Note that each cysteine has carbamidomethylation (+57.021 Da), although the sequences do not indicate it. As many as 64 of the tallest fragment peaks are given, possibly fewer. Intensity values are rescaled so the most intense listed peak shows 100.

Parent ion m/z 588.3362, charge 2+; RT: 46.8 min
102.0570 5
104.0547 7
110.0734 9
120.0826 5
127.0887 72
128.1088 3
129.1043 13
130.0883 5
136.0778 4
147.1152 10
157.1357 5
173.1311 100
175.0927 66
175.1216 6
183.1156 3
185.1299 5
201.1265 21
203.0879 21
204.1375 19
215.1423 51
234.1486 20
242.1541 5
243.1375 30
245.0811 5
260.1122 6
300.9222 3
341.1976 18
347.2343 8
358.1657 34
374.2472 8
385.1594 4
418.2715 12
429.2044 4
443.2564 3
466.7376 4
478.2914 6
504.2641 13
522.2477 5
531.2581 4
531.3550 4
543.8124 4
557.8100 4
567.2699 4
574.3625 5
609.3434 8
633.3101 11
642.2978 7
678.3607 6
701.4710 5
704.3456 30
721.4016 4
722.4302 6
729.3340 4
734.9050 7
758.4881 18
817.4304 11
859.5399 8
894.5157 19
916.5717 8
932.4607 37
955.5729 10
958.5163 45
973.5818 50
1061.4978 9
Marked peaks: 147.1152 [y1 +K]; 234.1486 [y2 +S]; 347.2343 [y3 +I]; 418.2715 [y4 +A]; 531.3550 [y5 +L]; 701.4710 [y7 +LG]; 758.4881 [y8 +G]; 859.5399 [y9 +T]; 973.5818 [y11 +GG]; 203.0879 [b2 +AM]; 260.1122 [b3 +G]; 129.1043 [y1-H2O]; 130.0883 [y1-NH3]; 955.5729 [y11-H2O]; 478.2914 [y11-H2O 2+]; 543.8124 [y12-H2O 2+]; 175.0927 [a2]; 242.1541 [internal-GLA]; 104.0547 [immonium M]
Candidate sequences:
1) AMGGTGLGLAISK - 99%
Modified residues: none; Elemental formula: C50H90N14O16S; Theoretical neutral mass: 1174.6380 Da; Error: +16.9 ppm; Organism: Brochothrix thermosphacta; Measured neutral mass: 1174.658 Da; Stretches of unproven order: A1-M2, L7-G8

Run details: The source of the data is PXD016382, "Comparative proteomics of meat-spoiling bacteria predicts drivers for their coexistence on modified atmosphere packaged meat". Experimental condition: material: bacterial cells; medium: meat simulation medium; time: exponential growth phase. Proteins were subjected to digestion with trypsin. Mass spectrometer: Q Exactive HF-X. Fragmentation method: HCD.